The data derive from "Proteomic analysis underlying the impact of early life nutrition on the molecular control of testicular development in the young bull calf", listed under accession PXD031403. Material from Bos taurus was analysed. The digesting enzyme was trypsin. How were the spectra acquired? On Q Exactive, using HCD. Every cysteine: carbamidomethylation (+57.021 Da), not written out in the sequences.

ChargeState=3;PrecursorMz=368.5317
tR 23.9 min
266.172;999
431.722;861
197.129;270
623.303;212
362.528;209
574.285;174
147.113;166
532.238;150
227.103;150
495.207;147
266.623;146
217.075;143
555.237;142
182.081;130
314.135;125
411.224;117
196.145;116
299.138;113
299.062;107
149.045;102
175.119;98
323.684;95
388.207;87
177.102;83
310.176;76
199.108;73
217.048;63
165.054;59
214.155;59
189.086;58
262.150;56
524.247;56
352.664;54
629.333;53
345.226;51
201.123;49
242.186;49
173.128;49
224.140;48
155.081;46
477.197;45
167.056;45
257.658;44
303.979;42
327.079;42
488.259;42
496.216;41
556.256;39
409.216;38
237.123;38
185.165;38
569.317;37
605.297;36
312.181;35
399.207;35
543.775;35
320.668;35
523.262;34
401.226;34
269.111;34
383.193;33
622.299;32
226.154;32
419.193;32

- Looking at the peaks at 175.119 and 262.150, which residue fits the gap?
  Here the gap is 87.031, a match for serine (S) with its residue mass of 87.032.

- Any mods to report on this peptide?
  No, nothing to report.

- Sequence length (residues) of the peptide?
  The peptide is 9 residues long.

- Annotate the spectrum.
  y1 175.119
y2 262.150
y4^2 266.172
y5^2 323.684
y6^2 388.207
y7^2 431.722
y8^2 488.259
y3-17 401.226
y4-17^2 257.658
y5-17 629.333
b2-18 224.140
b5-18 555.237
a2 214.155
p-18^3 362.528
IS-28 internal 173.128
IS internal 201.123

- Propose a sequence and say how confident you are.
  QISEDLRSR 0.99

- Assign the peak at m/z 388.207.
  The signal at m/z 388.207 corresponds to y6^2, namely the last 6 residues (EDLRSR), charge 2+.

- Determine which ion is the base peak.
  The signal at m/z 266.172 is annotated y4^2: the last 4 residues (LRSR), charge 2+.

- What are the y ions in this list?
  y1, y2, y4, y5, y6, y7 and y8.

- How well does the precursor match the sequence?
  The m/z calculates to 368.5316, so the error is +0.2 ppm.